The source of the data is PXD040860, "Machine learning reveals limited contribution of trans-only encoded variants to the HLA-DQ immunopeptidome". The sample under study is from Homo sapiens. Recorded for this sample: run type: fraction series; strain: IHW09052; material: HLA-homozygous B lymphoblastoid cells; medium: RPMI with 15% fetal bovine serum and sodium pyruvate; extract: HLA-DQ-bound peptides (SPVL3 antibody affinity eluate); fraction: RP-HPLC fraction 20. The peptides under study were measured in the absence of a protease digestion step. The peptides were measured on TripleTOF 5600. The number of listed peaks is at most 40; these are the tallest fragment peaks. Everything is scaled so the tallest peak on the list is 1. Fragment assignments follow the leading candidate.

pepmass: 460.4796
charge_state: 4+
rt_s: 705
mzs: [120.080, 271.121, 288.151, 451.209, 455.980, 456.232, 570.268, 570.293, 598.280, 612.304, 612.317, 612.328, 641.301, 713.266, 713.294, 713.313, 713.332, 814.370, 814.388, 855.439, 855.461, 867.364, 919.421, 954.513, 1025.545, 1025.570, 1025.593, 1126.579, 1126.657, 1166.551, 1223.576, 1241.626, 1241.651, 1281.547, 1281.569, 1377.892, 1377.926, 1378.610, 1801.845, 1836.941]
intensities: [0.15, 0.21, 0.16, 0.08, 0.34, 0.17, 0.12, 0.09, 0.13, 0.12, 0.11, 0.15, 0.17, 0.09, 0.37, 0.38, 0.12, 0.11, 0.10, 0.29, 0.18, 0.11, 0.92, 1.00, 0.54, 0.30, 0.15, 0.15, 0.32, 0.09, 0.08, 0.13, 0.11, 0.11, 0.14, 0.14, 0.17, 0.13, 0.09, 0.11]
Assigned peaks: 954.513: y9, 1025.545: y10, 713.313: b5, 455.980: prec-H2O(4+), 855.439: y8, 271.121: b2-NH3, 456.232: prec-NH3(4+), 288.151: b2, 120.080: Imm-F, 1126.579: y11, 598.280: b4, 1241.626: y12, 612.304: y6, 814.370: b6, 451.209: b3
Putative peptide: MRYFDTAVSRPGRGEP (confident, 99%)
Elemental formula: C79H123N25O24S | Monoisotopic mass: 1837.8894 Da | Precursor error: -0.0 ppm | Cleavages seen: 8 of 15 | Organism: Homo sapiens | Precursor neutral mass: 1837.889 Da